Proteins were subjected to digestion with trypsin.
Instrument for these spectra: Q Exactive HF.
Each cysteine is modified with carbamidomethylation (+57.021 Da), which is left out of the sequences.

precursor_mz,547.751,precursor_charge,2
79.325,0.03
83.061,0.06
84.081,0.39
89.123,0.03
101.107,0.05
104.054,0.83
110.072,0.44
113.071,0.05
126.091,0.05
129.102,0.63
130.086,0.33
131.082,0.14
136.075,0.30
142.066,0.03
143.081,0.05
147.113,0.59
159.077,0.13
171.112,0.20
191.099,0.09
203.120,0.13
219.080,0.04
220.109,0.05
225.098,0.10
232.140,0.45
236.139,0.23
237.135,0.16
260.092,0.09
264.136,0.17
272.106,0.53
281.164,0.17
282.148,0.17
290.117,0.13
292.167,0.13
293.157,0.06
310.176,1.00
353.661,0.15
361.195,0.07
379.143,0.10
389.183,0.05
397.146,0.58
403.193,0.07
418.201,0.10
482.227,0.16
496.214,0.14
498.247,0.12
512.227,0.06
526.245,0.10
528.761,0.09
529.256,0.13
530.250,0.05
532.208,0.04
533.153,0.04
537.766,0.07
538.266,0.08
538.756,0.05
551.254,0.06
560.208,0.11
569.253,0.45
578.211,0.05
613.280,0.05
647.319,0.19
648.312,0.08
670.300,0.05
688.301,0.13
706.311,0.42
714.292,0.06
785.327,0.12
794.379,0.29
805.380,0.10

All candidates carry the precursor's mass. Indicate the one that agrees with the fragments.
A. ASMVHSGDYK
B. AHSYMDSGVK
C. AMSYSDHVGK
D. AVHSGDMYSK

Selected: A, ASMVHSGDYK. Matched b and y ions by option: 16 for A, 2 for B, 5 for C and 3 for D.

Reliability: 99%
Assignments: 84.08 imm(K-NH3), 101.11 imm(K), 104.05 imm(M), 110.07 imm(H), 129.10 y1-H2O+, 130.09 y1-NH3+, 131.08 a2+, 136.08 imm(Y), 147.11 y1+, 159.08 b2+, 219.08 SM internal, 225.10 HS internal, 237.14 VH internal, 272.11 b3-H2O+, 290.12 b3+, 292.17 y2-H2O+, 310.18 y2+, 353.66 y6++, 389.18 b4+, 397.15 HSGD internal, 403.19 y7++, 482.23 y4+, 498.25 a5+, 512.23 y9++, 526.25 b5+, 538.76 p-H2O++, 551.25 y5-H2O+, 569.25 y5+, 613.28 b6+, 670.30 b7+, 688.30 y6-H2O+, 706.31 y6+, 785.33 b8+, 805.38 y7+